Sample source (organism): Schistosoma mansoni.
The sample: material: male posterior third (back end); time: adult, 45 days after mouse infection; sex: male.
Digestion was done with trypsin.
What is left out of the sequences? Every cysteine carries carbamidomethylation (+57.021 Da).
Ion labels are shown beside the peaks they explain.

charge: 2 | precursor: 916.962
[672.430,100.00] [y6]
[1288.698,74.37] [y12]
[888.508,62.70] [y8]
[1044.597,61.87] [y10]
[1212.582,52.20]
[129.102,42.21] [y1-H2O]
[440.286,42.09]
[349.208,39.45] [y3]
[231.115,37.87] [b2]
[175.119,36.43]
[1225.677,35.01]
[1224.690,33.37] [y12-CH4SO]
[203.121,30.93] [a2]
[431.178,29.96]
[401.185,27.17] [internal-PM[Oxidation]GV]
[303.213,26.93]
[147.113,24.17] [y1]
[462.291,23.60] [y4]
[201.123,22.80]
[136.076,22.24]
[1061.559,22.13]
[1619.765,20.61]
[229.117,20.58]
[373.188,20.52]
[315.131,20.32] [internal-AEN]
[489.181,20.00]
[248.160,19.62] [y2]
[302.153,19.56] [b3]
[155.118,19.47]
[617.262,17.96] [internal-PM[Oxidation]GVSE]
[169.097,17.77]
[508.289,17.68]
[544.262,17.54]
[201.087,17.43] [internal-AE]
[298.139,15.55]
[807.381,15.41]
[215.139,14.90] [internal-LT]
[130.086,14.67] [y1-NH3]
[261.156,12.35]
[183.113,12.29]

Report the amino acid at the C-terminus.
Lysine (K).

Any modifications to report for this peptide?
Yes. Mods: oxidation on M7.

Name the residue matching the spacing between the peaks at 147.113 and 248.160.
The gap is 101.047, which matches threonine (T), residue mass 101.048.

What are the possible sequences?
VMAENPM[Oxidation]GVSEPLLTTK, confident